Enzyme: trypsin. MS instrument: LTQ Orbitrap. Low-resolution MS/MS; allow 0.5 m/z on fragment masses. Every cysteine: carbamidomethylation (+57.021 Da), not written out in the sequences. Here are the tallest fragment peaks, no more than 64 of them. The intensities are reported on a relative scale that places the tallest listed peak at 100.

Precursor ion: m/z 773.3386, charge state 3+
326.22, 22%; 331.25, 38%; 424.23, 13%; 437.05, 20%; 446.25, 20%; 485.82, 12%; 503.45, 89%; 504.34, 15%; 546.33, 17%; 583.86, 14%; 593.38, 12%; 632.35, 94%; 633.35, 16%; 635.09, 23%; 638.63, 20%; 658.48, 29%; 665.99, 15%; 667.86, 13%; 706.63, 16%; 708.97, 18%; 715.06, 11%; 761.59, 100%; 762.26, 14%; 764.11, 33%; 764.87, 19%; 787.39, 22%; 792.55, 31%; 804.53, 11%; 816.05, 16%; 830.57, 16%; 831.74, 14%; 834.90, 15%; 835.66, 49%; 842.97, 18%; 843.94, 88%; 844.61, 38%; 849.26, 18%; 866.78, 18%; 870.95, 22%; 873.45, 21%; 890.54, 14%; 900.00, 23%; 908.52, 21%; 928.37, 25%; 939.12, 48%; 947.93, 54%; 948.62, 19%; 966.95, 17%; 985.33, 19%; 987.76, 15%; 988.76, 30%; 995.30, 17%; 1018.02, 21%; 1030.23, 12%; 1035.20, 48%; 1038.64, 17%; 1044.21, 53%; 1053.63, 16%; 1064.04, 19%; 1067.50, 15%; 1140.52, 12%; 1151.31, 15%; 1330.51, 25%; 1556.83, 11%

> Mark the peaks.
331.25  y3
446.25  y4
503.45  y5
632.35  y6
873.45  y8
870.95  y16(2+)
947.93  y18(2+)
1038.64  y19(2+)
424.23  b5
635.09  b8
849.26  b10
1330.51  b14
665.99  b14(2+)
787.39  b16(2+)
843.94  b17(2+)
908.52  b18(2+)
1044.21  b21(2+)
939.12  y18-H2O(2+)
1018.02  y20-H3PO4(2+)
326.22  b5-H3PO4
834.90  b17-H2O(2+)
995.30  b21-H3PO4(2+)
1035.20  b21-H2O(2+)
1053.63  b12 or y21-H3PO4(2+)
504.34  y5+i

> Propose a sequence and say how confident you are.
GGAGT(+79.97)PGGTLGFNYDQLEGDVGR [strong, 95%] or GGAGTPGGT(+79.97)LGFNYDQLEGDVGR [very weak, 5%]
Same sequence; the site is what is uncertain.

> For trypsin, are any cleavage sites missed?
No missed sites.

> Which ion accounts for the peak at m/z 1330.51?
The signal at m/z 1330.51 corresponds to b14, namely the first 14 residues (GGAGTPGGTLGFNY), charge 1+.